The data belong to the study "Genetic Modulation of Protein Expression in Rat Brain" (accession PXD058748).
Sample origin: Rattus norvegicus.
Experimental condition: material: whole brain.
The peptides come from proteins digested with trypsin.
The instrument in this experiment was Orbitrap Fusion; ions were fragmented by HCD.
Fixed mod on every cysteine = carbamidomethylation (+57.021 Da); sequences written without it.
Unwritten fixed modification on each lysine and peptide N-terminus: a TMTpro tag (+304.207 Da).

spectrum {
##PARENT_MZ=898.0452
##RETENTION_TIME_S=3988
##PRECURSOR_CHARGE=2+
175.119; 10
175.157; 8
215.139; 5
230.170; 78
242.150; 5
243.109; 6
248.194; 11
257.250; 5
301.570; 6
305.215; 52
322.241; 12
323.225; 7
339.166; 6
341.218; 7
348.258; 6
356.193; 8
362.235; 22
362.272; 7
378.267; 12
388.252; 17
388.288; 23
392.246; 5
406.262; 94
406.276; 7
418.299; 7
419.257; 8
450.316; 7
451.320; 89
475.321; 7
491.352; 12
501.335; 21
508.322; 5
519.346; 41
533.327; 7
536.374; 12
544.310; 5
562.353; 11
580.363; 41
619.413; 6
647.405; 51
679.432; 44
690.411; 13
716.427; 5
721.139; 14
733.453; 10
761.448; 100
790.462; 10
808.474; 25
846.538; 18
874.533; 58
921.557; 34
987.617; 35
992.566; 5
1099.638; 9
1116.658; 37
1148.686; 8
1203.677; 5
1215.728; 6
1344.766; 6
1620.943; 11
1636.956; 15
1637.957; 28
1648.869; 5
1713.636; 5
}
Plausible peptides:
#1 TLQNILEVEK - 0.99
Chemical formula: C68[13C]14H141N15[15N]4O24; Monoisotopic mass: 1794.0748 Da; Precursor error: +0.6 ppm; Bonds covered: 9 of 9; Organism: Rattus norvegicus; Measured neutral mass: 1794.076 Da
What each peak is: 242.150: int. LQ; 243.109: int. QN; 305.215: cleaved tag; 341.218: int. NIL; 356.193: int. LQN; 378.267: a1; 406.262: b1; 451.320: y1; 491.352: a2; 501.335: b2-H2O; 519.346: b2; 562.353: y2-H2O; 580.363: y2; 619.413: a3; 647.405: b3; 679.432: y3; 733.453: a4; 761.448: b4; 790.462: y4-H2O; 808.474: y4; 846.538: a5; 874.533: b5; 921.557: y5; 987.617: b6; 1099.638: b7-NH3; 1116.658: b7; 1148.686: y7; 1215.728: b8; 1344.766: b9